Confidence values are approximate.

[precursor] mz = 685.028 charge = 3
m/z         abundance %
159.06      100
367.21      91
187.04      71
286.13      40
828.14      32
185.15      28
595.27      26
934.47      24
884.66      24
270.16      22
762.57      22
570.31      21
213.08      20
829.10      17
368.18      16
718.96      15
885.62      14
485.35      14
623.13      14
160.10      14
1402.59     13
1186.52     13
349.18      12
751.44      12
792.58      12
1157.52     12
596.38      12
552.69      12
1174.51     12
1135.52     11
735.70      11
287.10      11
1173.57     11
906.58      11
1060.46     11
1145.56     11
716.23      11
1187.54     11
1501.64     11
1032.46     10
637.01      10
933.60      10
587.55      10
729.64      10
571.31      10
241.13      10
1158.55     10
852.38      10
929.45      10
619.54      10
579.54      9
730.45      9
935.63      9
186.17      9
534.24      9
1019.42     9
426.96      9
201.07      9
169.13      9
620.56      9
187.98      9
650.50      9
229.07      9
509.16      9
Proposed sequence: SVVLMSHLGR(+10)PDGVPMPDK(+8)
Estimated confidence: firm
Modified residues: a heavy SILAC label on R10 and a heavy SILAC label on K19
Theoretical neutral mass: 2052.0615 Da
Matched intensity: 52%
Cleavages seen: 11 of 18
Protein: Phosphoglycerate kinase 1 (PGK1, P00558)
Residues: 57-75
Species: Homo sapiens
Order taken from the database: S1-V2, G9-D12, G13-V14, P15-M16, D18-K19
Assignments: 159.06: a2, 367.21: y3, 187.04: b2, 286.13: b3, 828.14: y15++, 595.27: y5, 934.47: y17++, 884.66: y16++, 270.16: y2, 762.57: y14++, 368.18: y3 iso1, 718.96: y13++, 623.13: y17+++, 1186.52: y11, 349.18: y3-H2O, 751.44: y7, 596.38: y5 iso1, 169.13: b2-H2O, 650.50: y12++

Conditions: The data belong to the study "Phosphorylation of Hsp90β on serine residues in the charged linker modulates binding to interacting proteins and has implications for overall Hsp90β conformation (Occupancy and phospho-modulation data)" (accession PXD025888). The specimen is from Homo sapiens. Instrument used: Orbitrap Fusion. MS2 resolution: low (0.5 m/z tolerance).